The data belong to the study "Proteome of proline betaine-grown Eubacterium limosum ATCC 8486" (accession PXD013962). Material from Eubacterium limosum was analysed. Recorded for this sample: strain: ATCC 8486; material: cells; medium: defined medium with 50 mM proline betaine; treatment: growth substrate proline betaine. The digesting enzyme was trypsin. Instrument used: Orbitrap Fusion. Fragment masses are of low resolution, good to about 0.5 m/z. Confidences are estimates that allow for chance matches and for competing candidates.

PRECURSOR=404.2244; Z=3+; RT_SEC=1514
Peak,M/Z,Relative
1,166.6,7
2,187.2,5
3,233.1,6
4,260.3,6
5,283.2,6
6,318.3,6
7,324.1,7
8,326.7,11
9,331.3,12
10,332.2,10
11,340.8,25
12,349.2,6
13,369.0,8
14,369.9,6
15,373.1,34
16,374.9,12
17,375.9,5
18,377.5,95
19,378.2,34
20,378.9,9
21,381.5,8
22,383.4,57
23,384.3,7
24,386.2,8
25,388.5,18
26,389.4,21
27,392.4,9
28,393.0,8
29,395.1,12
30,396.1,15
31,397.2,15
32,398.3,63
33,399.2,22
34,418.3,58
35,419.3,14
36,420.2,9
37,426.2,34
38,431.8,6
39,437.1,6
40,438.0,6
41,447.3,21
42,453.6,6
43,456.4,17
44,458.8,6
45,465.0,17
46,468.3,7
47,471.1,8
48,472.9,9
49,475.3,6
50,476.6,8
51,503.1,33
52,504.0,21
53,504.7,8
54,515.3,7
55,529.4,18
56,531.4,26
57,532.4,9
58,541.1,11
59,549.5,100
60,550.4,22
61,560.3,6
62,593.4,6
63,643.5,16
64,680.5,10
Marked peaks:
m/z 549.5: y9 2+
m/z 398.3: p-H2O 3+
m/z 418.3: y4
m/z 531.4: y5
m/z 340.8: b5 2+
m/z 456.4: y8 2+
m/z 331.3: y3
m/z 532.4: y5 13C
m/z 437.1: b3
m/z 260.3: y2
Hits:
  LWHNELSALK (99%)
Modified residues: none | Formula: C56H87N15O15 | Theoretical neutral mass: 1209.6506 Da | Bonds covered: 7 of 9 | Order taken from the database: N4-E5, L9-K10